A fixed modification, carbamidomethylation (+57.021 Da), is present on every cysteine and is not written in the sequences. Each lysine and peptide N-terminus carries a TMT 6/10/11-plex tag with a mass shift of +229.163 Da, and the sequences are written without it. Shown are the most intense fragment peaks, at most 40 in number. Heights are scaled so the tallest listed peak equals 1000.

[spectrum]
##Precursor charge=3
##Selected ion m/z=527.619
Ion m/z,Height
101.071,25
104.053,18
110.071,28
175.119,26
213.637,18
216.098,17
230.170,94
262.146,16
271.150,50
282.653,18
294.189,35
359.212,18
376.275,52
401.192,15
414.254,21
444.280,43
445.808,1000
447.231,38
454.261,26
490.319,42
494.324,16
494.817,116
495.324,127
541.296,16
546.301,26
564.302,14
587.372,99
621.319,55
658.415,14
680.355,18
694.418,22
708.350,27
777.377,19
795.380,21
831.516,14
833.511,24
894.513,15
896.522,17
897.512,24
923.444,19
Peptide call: GGYGGSSQAPNK
Match probability: 99%
Modified residues: only the fixed ones; Elemental formula: C62[13C]8H111N17[15N]2O22; Monoisotopic mass: 1579.8360 Da; Backbone bonds with an ion: 8 of 11; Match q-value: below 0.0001; Source protein: Ubiquitin-associated protein 2 (Ubap2, A0A0G2JYI7); Protein positions: 1011-1022; Precursor neutral mass: 1579.835 Da
Assigned peaks:
101.071  imm Q
230.170  whole tag
294.189  y3^2+
376.275  y1
490.319  y2
564.302  b4
587.372  y3
621.319  b5
658.415  y4
680.355  a6
708.350  b6
777.377  b7-18
795.380  b7
923.444  b8

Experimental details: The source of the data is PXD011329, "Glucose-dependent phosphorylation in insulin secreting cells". organism=Rattus norvegicus. Conditions of this sample: strain: INS-1E; material: cell lysate; medium: Krebs-Ringer bicarbonate HEPES buffer; multiplexed conditions: high glucose 16.7 mM and low glucose 2.5 mM at 5, 30 and 60 min. For digestion, trypsin was used. These spectra were measured on LTQ Orbitrap Elite.